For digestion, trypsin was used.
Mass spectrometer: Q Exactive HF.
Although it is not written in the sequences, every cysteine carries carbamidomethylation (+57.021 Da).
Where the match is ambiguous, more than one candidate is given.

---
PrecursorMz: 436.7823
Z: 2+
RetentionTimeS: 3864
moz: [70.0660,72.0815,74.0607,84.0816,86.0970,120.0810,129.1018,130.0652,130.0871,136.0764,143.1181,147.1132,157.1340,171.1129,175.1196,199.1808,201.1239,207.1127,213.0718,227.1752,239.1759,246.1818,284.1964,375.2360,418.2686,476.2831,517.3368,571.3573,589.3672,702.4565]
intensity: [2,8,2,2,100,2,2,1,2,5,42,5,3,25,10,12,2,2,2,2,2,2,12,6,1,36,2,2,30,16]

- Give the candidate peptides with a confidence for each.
  GLLLTSLR
Match probability: 99%
Alternative assignments: none

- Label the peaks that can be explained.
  {"74.0607": "imm(T)", "86.0970": "imm(L/I)", "143.1181": "a2", "171.1129": "b2", "175.1196": "y1", "199.1808": "internal LL-CO", "201.1239": "internal SL", "227.1752": "internal LL", "284.1964": "b3", "375.2360": "y3", "476.2831": "y4", "571.3573": "y5-H2O", "589.3672": "y5", "702.4565": "y6"}

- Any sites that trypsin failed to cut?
  No missed sites.

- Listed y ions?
  y1, y3, y4, y5 and y6.